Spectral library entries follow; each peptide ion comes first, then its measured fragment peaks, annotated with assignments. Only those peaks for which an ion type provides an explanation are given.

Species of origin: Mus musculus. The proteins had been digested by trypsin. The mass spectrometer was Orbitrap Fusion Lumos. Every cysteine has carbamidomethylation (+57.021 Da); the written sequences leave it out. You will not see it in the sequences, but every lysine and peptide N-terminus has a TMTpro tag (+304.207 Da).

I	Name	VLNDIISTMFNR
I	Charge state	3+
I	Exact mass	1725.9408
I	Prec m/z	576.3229
m/z | Abundance | label
104.053 | 66 | imm. M
120.081 | 270 | imm. F
158.093 | 49 | y1-NH3+
175.120 | 184 | y1+
201.125 | 49 | int. IS
230.079 | 60 | int. ND
272.137 | 83 | y2-NH3+
305.214 | 113 | tag ion
376.289 | 87 | a1+
404.285 | 455 | b1+
436.236 | 93 | y3+
517.369 | 239 | b2+
567.278 | 88 | y4+
631.413 | 119 | b3+
668.324 | 89 | y5+
746.440 | 999 | b4+
755.354 | 456 | y6+
859.524 | 112 | b5+
868.434 | 269 | y7+
END
Probability correct: 99%

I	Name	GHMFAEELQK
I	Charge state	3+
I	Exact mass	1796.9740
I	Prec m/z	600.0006
m/z | Abundance | label
101.072 | 37 | imm. Q
104.053 | 435 | imm. M
110.072 | 153 | imm. H
120.081 | 256 | imm. F
191.119 | 59 | int. FA-CO
201.088 | 84 | int. AE
219.113 | 53 | int. FA
250.152 | 609 | b2++
259.094 | 56 | int. EE
281.683 | 44 | y2-NH3++
305.215 | 94 | tag ion
315.673 | 542 | b3++
362.238 | 195 | b1+
389.207 | 417 | b4++
424.726 | 251 | b5++
451.321 | 377 | y1+
471.303 | 165 | a2+
489.247 | 204 | b6++
499.297 | 999 | b2+
553.764 | 70 | b7++
561.366 | 58 | y2-H2O+
562.354 | 165 | y2-NH3+
579.380 | 240 | y2+
602.345 | 96 | a3+
630.338 | 318 | b3+
692.467 | 140 | y3+
749.412 | 50 | a4+
777.406 | 102 | b4+
821.508 | 43 | y4+
848.449 | 47 | b5+
977.487 | 38 | b6+
END
Probability correct: 99%

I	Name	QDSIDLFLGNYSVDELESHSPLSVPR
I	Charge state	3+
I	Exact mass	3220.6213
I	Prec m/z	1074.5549
m/z | Abundance | label
110.072 | 231 | imm. H
120.081 | 546 | imm. F
136.076 | 221 | imm. Y
175.120 | 134 | y1+
225.100 | 97 | int. SH
229.119 | 69 | int. ID
245.079 | 59 | int. DE
255.147 | 97 | y2-NH3+
272.174 | 197 | y2+
305.216 | 91 | tag ion
432.228 | 137 | int. FLGN
433.278 | 96 | b1+
458.275 | 73 | y4+
548.299 | 177 | b2+
617.326 | 71 | b3-H2O+
635.335 | 264 | b3+
668.414 | 378 | y6+
748.422 | 138 | b4+
755.446 | 317 | y7+
863.447 | 999 | b5+
892.509 | 150 | y8+
976.531 | 535 | b6+
979.545 | 236 | y9+
1108.579 | 174 | y10+
1123.600 | 337 | b7+
1221.664 | 107 | y11+
1350.720 | 57 | y12+
1465.746 | 106 | y13+
1651.831 | 62 | y15+
END
Probability correct: 99%

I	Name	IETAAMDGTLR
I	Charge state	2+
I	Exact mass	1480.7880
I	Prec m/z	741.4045
m/z | Abundance | label
112.088 | 62 | imm. R-NH3
158.093 | 81 | y1-NH3+
175.120 | 447 | y1+
271.178 | 85 | y2-NH3+
305.216 | 146 | tag ion
390.306 | 98 | a1+
418.301 | 140 | b1+
428.265 | 53 | y4-H2O+
429.249 | 51 | y4-NH3+
446.274 | 999 | y4+
547.343 | 97 | b2+
648.389 | 73 | b3+
719.430 | 152 | b4+
763.390 | 70 | y7+
790.464 | 121 | b5+
935.468 | 141 | y9+
1036.544 | 49 | b7+
1064.510 | 130 | y10+
END
Probability correct: 99%

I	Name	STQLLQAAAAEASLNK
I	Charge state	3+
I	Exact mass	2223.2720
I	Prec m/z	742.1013
m/z | Abundance | label
101.071 | 134 | imm. Q
115.087 | 43 | int. AA-CO
143.082 | 70 | int. AA
200.104 | 78 | int. QA
201.088 | 76 | int. AE
214.120 | 55 | int. AAA
242.151 | 128 | int. QL
271.143 | 57 | int. QAA
305.216 | 123 | tag ion
392.251 | 30 | b1+
451.322 | 235 | y1+
493.294 | 60 | b2+
548.338 | 59 | y2-NH3+
565.365 | 456 | y2+
621.355 | 633 | b3+
678.452 | 153 | y3+
706.448 | 65 | a4+
734.440 | 999 | b4+
765.483 | 224 | y4+
819.524 | 47 | a5+
836.519 | 114 | y5+
847.525 | 524 | b5+
965.566 | 69 | y6+
975.582 | 140 | b6+
1036.605 | 48 | y7+
1046.626 | 67 | b7+
END
Probability correct: 99%